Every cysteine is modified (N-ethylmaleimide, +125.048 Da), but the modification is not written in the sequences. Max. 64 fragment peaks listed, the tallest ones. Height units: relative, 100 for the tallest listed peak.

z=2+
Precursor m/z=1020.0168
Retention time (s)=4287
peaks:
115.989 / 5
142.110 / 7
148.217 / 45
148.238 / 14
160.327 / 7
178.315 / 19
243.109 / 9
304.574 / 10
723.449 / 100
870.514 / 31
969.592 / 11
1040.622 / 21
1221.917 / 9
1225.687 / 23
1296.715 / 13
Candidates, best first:
#1 NQQNEEAGQAVFPPQLLR (confidence 90%)
Formula: C88H139N27O29
Error: -2.0 ppm
Backbone bonds with an ion: 6 of 17
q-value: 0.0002
Fragment ions:
243.109 → b2
723.449 → y6
870.514 → y7
969.592 → y8
1040.622 → y9
1225.687 → y11

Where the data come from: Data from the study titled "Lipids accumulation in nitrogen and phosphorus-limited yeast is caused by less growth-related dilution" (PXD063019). Species in the dataset: Yarrowia lipolytica and Rhodotorula toruloides. The sample: strain: IFO0880; material: cells; method: label-free data-dependent acquisition, Orbitrap Fusion Lumos. Enzyme: trypsin. Fragmentation = HCD.